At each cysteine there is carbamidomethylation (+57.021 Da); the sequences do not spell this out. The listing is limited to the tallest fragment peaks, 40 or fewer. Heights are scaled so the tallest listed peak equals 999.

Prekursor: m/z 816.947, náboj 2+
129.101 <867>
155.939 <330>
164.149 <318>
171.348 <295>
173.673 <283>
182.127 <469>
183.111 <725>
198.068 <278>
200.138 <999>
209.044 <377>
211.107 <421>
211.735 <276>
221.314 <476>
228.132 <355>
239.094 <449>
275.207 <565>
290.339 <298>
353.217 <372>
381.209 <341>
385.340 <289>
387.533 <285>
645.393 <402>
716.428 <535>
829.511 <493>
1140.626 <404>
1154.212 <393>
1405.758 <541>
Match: QVGLENYLAEQIKK
Probability: 90%
Mods: none; Chemical formula: C73H121N19O23; Calculated mass: 1631.8883 Da; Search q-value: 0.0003; Source protein: Bacterioferritin (bfrB, A0A0K2G8K8); Protein positions: 143-156; Taxon: Nitrospira moscoviensis; Neutral mass: 1631.879 Da; Residues the ladder does not order: Q1-V2, G3-Y7, E10-I12
Matched peaks: 275.207 is y2 | 645.393 is y5 | 716.428 is y6 | 829.511 is y7 | 1405.758 is y12 | 228.132 is b2 | 129.101 is y1-H2O | 211.107 is b2-NH3 | 381.209 is b4-NH3 | 200.138 is a2

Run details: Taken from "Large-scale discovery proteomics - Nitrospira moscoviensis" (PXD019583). Material from Nitrospira moscoviensis was analysed. Recorded for this sample: run type: fraction series; strain: M-1; genome: NZ_CP011801.1; material: cells; medium: NOB mineral salts medium with nitrite; setting: membrane bioreactor, steady state; extract: soluble protein fraction, high pH reversed-phase fractionated; fraction: high pH fraction 8. Protease for the digest: trypsin. Instrument | Q Exactive.